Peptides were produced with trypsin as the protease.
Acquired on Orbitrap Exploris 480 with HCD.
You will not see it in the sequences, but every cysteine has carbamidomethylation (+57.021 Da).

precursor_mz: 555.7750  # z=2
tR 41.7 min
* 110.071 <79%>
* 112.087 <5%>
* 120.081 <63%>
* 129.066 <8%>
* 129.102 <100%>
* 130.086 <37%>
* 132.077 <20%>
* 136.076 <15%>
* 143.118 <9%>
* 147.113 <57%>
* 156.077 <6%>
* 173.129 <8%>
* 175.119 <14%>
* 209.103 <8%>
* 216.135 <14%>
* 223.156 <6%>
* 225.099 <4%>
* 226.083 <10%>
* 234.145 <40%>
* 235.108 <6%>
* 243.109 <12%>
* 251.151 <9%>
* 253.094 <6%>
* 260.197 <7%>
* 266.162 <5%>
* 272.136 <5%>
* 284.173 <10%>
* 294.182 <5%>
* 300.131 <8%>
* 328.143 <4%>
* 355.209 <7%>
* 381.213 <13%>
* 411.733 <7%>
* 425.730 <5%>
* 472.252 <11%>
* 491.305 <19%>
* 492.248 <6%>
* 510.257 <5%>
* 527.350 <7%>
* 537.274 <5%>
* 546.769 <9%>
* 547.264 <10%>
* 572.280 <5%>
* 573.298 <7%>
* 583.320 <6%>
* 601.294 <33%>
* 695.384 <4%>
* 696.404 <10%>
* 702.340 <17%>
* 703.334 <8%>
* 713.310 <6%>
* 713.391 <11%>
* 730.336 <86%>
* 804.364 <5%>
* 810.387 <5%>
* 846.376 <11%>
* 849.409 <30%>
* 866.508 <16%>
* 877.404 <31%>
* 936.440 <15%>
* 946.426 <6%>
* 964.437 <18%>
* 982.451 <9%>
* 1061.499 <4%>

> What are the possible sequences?
RDSIEEFSK
Confidence: very strong

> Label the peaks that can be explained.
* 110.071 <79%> [unknown]
* 112.087 <5%> [imm. R-NH3]
* 120.081 <63%> [imm. F]
* 129.066 <8%> [unknown]
* 129.102 <100%> [y1-H2O]
* 130.086 <37%> [y1-NH3]
* 132.077 <20%> [unknown]
* 136.076 <15%> [unknown]
* 143.118 <9%> [unknown]
* 147.113 <57%> [y1]
* 156.077 <6%> [unknown]
* 173.129 <8%> [unknown]
* 175.119 <14%> [unknown]
* 209.103 <8%> [unknown]
* 216.135 <14%> [y2-H2O]
* 223.156 <6%> [unknown]
* 225.099 <4%> [unknown]
* 226.083 <10%> [unknown]
* 234.145 <40%> [y2]
* 235.108 <6%> [int FS]
* 243.109 <12%> [unknown]
* 251.151 <9%> [unknown]
* 253.094 <6%> [unknown]
* 260.197 <7%> [unknown]
* 266.162 <5%> [unknown]
* 272.136 <5%> [b2]
* 284.173 <10%> [unknown]
* 294.182 <5%> [unknown]
* 300.131 <8%> [unknown]
* 328.143 <4%> [unknown]
* 355.209 <7%> [unknown]
* 381.213 <13%> [y3]
* 411.733 <7%> [unknown]
* 425.730 <5%> [unknown]
* 472.252 <11%> [b4]
* 491.305 <19%> [unknown]
* 492.248 <6%> [y4-H2O]
* 510.257 <5%> [y4]
* 527.350 <7%> [unknown]
* 537.274 <5%> [unknown]
* 546.769 <9%> [precursor-H2O 2+]
* 547.264 <10%> [precursor-NH3 2+]
* 572.280 <5%> [unknown]
* 573.298 <7%> [a5]
* 583.320 <6%> [unknown]
* 601.294 <33%> [b5]
* 695.384 <4%> [unknown]
* 696.404 <10%> [unknown]
* 702.340 <17%> [a6]
* 703.334 <8%> [unknown]
* 713.310 <6%> [b6-NH3]
* 713.391 <11%> [unknown]
* 730.336 <86%> [b6]
* 804.364 <5%> [unknown]
* 810.387 <5%> [unknown]
* 846.376 <11%> [unknown]
* 849.409 <30%> [a7]
* 866.508 <16%> [unknown]
* 877.404 <31%> [b7]
* 936.440 <15%> [a8]
* 946.426 <6%> [b8-H2O]
* 964.437 <18%> [b8]
* 982.451 <9%> [unknown]
* 1061.499 <4%> [unknown]

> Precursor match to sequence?
The calculated m/z equals 555.7749; accordingly, the error equals +0.1 ppm.

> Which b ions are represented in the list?
b2, b4, b5, b6, b7 and b8.

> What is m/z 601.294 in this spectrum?
m/z 601.294 is due to b5, that is, the first 5 residues (RDSIE), charge 1+.

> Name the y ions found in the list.
y1, y2, y3 and y4.